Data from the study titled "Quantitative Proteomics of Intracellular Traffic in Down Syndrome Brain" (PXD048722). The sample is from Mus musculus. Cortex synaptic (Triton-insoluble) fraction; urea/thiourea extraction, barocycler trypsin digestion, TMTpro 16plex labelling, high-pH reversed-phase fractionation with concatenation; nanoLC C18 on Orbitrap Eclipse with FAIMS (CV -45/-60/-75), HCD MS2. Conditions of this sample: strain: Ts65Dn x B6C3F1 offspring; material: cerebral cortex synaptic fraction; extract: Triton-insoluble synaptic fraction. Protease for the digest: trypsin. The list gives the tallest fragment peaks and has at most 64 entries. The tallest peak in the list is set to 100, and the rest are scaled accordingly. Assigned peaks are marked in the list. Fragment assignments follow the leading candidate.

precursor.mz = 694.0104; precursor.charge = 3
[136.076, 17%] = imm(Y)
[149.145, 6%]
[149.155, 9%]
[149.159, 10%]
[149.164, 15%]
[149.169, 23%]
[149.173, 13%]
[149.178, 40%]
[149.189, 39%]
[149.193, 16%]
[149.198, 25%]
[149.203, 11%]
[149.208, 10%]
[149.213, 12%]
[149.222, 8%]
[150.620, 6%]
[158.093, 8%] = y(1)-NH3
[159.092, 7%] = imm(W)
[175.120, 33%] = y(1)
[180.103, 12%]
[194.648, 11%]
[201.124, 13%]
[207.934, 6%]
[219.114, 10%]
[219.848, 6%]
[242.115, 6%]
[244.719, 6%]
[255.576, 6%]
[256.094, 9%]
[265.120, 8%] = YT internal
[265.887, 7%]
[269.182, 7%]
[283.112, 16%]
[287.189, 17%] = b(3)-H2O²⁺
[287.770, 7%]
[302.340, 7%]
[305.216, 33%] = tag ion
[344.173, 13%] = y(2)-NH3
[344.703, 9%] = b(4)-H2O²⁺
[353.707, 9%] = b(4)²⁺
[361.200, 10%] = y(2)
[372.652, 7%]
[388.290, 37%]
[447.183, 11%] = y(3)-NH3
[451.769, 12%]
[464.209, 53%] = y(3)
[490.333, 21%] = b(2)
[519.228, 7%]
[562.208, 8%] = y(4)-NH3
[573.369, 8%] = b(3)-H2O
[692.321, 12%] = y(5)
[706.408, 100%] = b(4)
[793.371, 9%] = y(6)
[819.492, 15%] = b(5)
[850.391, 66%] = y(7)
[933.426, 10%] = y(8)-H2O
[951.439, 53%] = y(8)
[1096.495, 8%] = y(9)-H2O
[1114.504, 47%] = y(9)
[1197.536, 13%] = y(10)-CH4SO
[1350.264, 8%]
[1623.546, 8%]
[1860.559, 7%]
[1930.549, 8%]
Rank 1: [+304.2071]-KGTDIM[+15.9949]YTGTLDCWR
Match confidence: 75%
Alternative assignments: K[+304.2071]GTDIM[+15.9949]YTGTLDCWR - 20%
Localization is not certain.
Source protein: ADP/ATP translocase 2 (Slc25a5, P51881)
Taxon: Mus musculus
Neutral mass: 2079.009 Da